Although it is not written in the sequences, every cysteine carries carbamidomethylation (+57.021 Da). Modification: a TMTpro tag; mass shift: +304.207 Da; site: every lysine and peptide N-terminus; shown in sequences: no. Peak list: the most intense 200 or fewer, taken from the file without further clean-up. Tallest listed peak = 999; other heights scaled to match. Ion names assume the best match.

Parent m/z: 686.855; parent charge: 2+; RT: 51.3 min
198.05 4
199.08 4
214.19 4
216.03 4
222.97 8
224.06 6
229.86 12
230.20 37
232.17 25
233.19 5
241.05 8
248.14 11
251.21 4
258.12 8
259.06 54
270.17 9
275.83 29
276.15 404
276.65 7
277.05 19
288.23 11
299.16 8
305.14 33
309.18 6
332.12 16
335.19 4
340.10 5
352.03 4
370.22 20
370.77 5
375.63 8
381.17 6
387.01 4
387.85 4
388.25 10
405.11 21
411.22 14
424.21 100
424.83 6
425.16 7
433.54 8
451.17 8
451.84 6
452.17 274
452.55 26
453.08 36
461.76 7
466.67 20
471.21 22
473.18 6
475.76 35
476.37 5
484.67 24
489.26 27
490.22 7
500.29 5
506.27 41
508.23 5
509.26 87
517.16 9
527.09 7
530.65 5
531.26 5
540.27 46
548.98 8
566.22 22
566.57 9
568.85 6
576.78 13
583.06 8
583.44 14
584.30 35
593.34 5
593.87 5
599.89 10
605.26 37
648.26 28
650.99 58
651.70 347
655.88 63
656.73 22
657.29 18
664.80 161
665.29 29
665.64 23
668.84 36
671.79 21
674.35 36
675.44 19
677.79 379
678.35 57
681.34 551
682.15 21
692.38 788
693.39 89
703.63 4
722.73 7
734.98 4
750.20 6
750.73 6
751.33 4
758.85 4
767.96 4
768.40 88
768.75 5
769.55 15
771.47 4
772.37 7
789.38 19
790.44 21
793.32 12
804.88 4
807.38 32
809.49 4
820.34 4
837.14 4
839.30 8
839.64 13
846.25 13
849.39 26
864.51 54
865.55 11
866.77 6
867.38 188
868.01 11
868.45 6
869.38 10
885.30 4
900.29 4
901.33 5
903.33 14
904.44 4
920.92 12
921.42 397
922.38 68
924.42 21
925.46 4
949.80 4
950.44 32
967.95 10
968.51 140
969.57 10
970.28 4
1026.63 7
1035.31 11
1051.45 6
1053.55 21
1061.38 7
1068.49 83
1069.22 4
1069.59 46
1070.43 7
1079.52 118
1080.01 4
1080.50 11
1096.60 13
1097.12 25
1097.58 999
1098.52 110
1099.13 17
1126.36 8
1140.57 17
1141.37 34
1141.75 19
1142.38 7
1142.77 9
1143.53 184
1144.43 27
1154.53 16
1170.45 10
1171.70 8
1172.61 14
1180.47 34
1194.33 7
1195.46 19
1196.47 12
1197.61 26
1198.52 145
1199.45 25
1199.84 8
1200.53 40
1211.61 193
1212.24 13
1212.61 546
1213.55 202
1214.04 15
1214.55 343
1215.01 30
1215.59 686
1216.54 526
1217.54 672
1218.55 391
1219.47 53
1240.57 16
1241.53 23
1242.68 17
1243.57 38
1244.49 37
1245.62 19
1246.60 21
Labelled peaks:
276.15	y2
405.11	y3
506.27	y4
605.26	y5
692.38	y6
807.38	y7
864.51	y8
921.42	y9
509.26	b2
566.22	b3
681.34	b4
768.40	b5
867.38	b6
968.51	b7
1097.58	b8
1198.52	b9
259.06	y2-NH3
489.26	y4-NH3
674.35	y6-H2O
790.44	y7-NH3
849.39	b6-H2O
950.44	b7-H2O
1079.52	b8-H2O
424.21	a1
452.17	b1 or y9-H2O^2+
677.79	precursor-H2O^2+
490.22	y4-NH3 isotope
675.44	y6-H2O isotope
682.15	b4 isotope
693.39	y6 isotope
865.55	y8 isotope
922.38	y9 isotope
969.57	b7 isotope
1098.52	b8 isotope
1199.45	b9 isotope
Leading candidate: FGGDSVTETR
Posterior probability: 0.99
Bonds covered: 9 of 9
Source protein: Chorismate synthase (aroC, A0A291Q388)
Residues: 375-384
Order taken from the database: none

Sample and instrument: Sample origin: Streptomyces formicae. Experimental condition: material: whole-cell biomass; medium: SFM agar; time: 5 days growth. Proteolysis was carried out with trypsin. Fragmentation: CID; instrument: Orbitrap Eclipse. Fragment masses are of low resolution, good to about 0.5 m/z.